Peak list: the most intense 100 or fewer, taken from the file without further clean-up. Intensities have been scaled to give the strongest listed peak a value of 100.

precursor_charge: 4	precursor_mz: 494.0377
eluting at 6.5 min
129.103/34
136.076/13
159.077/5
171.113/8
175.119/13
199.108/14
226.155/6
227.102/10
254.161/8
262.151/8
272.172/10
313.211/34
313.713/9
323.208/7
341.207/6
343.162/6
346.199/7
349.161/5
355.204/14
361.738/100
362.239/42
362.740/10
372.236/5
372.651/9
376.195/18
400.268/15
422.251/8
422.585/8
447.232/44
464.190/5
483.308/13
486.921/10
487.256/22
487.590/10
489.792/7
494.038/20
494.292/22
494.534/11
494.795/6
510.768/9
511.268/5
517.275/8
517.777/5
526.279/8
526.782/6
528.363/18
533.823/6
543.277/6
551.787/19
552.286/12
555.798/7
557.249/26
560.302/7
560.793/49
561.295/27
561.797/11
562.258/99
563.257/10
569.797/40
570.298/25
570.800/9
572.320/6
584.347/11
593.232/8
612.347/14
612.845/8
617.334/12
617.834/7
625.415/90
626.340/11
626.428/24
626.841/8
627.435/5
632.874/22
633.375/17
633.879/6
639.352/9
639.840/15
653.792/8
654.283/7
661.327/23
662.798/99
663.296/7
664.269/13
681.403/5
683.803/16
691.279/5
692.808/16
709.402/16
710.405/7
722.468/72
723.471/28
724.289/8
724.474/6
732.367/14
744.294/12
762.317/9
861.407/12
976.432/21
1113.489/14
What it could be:
  RPTKPEPTGSSIPPKKPR: high, 99%
PTMs: none
Molecular formula: C87H149N27O25
Precursor mass error: -0.1 ppm
Explained intensity: 53%
Cleavages seen: 13 of 17
Protein match: RIKEN cDNA 4930407I10 gene (4930407I10Rik, D3Z5T8)
Residues: 1248-1265
Organism: Mus musculus
Precursor neutral mass: 1972.122 Da
Identified fragments: 361.738 is y6 2+ | 625.415 is y5 | 722.468 is y6 | 560.793 is b11-H2O 2+ | 362.239 is y6 2+ iso1 | 569.797 is b11 2+ | 313.211 is y5 2+ | 723.471 is y6 iso1 | 561.295 is b11-H2O 2+ iso1 | 570.298 is b11 2+ iso1 | 494.292 is precursor 4+ iso1 | 632.874 is y12 2+ | 494.038 is precursor 4+ | 528.363 is y4 | 633.375 is y12 2+ iso1 | 709.402 is b6 | 400.268 is y3 | 199.108 is int PT | 483.308 is b4 | 175.119 is y1 | 617.334 is b12-H2O 2+ | 584.347 is y11 2+ | 626.340 is b12 2+ | 561.797 is b11-H2O 2+ iso2 | 272.172 is y2 | 227.102 is int PE | 362.740 is y6 2+ iso2 | 570.800 is b11 2+ iso2 | 313.713 is y5 2+ iso1 | 171.113 is int PT-CO | 422.251 is y12 3+ | 422.585 is y12 3+ iso1 | 517.275 is b10-H2O 2+ | 626.841 is b12 2+ iso1 | 254.161 is b2 | 526.279 is b10 2+ | 617.834 is b12-H2O 2+ iso1 | 323.208 is int PPK | 710.405 is b6 iso1 | 346.199 is b6-H2O 2+ | 724.474 is y6 iso2 | 533.823 is y10 2+ | 633.879 is y12 2+ iso2 | 343.162 is int PTGS | 543.277 is int PTGSSI | 526.782 is b10 2+ iso1 | 226.155 is int KP | 159.077 is int TG | 681.403 is a6 | 517.777 is b10-H2O 2+ iso1

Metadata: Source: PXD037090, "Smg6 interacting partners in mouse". The sample under study is from Mus musculus. The sample: material: testis lysate; treatment: immunoprecipitation with anti-SMG7. Proteins were proteolysed with trypsin. Acquired on LTQ Orbitrap Elite with HCD.